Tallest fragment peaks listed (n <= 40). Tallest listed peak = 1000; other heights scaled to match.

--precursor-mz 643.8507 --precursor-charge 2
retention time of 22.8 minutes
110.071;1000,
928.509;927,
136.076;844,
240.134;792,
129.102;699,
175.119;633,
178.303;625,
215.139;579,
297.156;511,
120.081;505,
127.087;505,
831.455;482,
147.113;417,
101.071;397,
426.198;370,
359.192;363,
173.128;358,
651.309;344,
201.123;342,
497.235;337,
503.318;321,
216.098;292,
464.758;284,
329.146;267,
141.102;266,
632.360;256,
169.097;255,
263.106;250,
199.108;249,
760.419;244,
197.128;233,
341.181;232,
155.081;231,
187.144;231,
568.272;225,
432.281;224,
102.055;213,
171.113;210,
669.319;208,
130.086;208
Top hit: GSITPAQEAATLK
Match confidence: firm
Elemental formula: C55H95N15O20; Theoretical neutral mass: 1285.6878 Da; Error: -0.7 ppm; Share of listed intensity explained: 49%; Backbone bonds with an ion: 7 of 12; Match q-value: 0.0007; Precursor neutral mass: 1285.687 Da; Order taken from the database: G1-T4, A10-L12
Fragment annotation:
- imm(Q), 101.07
- imm(E), 102.06
- y1-H2O, 129.10
- y1-NH3, 130.09
- y1, 147.11
- b3-H2O, 240.13
- PAQ internal, 297.16
- AQE internal, 329.15
- b4-H2O, 341.18
- b4, 359.19
- PAQE internal, 426.20
- y4, 432.28
- y9^2, 464.76
- PAQEA internal, 497.24
- y5, 503.32
- PAQEAA internal, 568.27
- y6, 632.36
- y7, 760.42
- y8, 831.46
- y9, 928.51

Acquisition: This one is from Scylla paramamosain. Digested with trypsin. Precursors were fragmented using HCD; instrument: Orbitrap Fusion Lumos.